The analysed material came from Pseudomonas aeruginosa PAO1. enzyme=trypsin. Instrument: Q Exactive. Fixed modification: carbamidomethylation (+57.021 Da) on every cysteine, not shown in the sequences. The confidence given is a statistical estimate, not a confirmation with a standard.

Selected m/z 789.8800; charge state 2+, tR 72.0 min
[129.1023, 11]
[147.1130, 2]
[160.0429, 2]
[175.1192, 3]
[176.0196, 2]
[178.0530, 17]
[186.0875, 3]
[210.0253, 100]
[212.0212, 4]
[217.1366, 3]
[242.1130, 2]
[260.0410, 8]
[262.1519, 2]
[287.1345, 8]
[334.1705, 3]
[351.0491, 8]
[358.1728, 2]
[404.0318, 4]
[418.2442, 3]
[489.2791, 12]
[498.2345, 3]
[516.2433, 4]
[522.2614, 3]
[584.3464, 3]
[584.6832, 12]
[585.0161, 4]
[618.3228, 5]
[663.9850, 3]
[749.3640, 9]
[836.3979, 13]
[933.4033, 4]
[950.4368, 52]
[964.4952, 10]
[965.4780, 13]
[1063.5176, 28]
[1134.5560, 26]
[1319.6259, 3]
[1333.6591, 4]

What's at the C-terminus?
Arginine, written R.

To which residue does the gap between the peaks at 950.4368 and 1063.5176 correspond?
The residue mass of leucine or isoleucine (L/I) is 113.0841, which matches the gap of 113.0808.

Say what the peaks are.
y1 175.1192
internal GQ 186.0875
b3-18 242.1130
y2 262.1519
internal TGQ 287.1345
internal TGQA 358.1728
y4 418.2442
y5 489.2791
b6-18 498.2345
b6 516.2433
y6 618.3228
y7 749.3640
y8 836.3979
y9-17 933.4033
y9 950.4368
y10 1063.5176
y11 1134.5560

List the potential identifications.
ASTGQAINSMEAGVSR
Conf.: 99%

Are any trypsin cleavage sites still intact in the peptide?
No missed cleavages.

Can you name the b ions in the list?
b6.